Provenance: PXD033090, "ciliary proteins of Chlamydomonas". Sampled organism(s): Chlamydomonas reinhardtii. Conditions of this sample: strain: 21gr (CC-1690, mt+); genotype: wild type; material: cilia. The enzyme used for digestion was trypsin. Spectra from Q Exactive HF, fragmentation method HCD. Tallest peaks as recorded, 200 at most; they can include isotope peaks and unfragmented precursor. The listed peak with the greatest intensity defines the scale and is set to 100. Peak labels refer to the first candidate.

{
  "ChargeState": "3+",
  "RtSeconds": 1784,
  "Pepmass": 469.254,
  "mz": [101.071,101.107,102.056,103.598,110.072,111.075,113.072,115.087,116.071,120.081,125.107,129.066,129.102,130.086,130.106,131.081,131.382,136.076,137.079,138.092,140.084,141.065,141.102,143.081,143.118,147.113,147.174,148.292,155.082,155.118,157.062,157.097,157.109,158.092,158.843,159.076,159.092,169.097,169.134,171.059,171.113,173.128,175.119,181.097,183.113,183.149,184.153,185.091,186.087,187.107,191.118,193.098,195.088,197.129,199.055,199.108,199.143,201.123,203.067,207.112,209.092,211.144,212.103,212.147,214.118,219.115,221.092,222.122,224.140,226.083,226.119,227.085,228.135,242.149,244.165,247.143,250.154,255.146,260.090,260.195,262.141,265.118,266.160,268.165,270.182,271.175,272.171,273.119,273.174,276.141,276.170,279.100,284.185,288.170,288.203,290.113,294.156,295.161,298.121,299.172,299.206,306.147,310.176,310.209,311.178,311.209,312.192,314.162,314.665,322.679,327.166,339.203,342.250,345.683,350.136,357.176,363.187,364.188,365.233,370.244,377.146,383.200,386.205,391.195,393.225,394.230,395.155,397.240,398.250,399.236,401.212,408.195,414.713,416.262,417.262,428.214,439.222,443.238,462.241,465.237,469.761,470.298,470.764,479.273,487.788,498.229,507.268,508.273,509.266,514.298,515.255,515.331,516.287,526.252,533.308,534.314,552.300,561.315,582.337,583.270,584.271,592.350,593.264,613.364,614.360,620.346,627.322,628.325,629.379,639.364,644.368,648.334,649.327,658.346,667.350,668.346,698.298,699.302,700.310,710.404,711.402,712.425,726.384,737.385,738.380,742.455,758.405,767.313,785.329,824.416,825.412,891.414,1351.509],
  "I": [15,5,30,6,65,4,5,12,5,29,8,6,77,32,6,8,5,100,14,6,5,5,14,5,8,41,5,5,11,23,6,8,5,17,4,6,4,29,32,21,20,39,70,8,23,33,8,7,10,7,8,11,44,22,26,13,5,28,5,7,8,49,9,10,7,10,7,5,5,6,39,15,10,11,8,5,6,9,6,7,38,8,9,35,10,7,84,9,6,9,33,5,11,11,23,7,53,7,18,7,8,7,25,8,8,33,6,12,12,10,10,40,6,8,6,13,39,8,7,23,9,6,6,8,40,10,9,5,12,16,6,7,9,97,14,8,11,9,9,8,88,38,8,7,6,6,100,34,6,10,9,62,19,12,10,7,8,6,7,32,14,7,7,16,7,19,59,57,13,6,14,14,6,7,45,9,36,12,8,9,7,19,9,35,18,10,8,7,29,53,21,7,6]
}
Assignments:
175.119  y1 +R
288.203  y2 +L
416.262  y3 +Q
515.331  y4 +V
644.368  y5 +E
758.405  y6 +N
299.206  b3 +KVA
370.244  b4 +A
533.308  b5 +Y
648.334  b6 +D
891.414  b8 +NE
157.109  y1-H2O
158.092  y1-NH3
271.175  y2-NH3
398.250  y3-H2O
399.236  y3-NH3
428.214  y7-H2O^2+
211.144  b2-NH3
141.102  b3-H2O^2+
516.287  b5-NH3
101.107  a1
342.250  a4
242.149  VAA internal
306.147  AAY internal
350.136  AYD internal
357.176  EVQ internal
101.071  immonium Q
102.056  immonium E
136.076  immonium Y
137.079  immonium Y M+1
212.147  b2-NH3 M+1
417.262  y3 M+1
534.314  b5 M+1
Rank 1: KVAAYDNEVQLR, 99%
Modifications: none | Chemical formula: C61H100N18O20 | Bonds covered: 9 of 11 | Measured neutral mass: 1404.740 Da
Probable co-eluting peptide: HGVVNLSDGYTDK, charge 3, m/z 468.90; its peaks: y1 147.113, b2 195.088, y2 262.141, b3 294.156, y3 363.187, b4 393.225, b5 507.268, y4 526.252, y5 583.270, y6 698.298, y7 785.329